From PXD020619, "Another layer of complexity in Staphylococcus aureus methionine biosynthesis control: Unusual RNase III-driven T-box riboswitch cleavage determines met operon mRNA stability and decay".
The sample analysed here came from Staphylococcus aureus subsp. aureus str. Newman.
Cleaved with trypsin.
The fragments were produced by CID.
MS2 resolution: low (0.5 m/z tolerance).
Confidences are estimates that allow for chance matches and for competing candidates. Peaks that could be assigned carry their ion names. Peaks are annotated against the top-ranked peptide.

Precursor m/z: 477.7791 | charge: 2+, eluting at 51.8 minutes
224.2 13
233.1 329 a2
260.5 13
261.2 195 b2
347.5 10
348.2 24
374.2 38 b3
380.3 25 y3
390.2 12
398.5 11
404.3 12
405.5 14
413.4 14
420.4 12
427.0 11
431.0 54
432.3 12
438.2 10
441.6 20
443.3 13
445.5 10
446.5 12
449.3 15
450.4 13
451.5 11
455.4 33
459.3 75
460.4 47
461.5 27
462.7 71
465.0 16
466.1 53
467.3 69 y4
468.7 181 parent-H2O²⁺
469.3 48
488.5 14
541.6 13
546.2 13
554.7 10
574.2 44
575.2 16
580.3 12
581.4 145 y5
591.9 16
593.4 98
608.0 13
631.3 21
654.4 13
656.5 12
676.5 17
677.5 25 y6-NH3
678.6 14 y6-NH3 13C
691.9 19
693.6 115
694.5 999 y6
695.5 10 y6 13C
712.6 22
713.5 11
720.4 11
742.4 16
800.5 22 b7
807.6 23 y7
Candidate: FILNSPQK[Label:13C(6)15N(2)] (very high, 99%)
Elemental formula: C38[13C]6H71N9[15N]2O12; Monoisotopic mass: 953.5426 Da; Error: +1.1 ppm; Intensity explained: 64%; Bond coverage: 6 of 7; From protein: Phosphosugar-binding transcriptional regulator RpiR family protein (NWMN_2217, A0A0H3KA41); Location: 25-32; Species: Staphylococcus aureus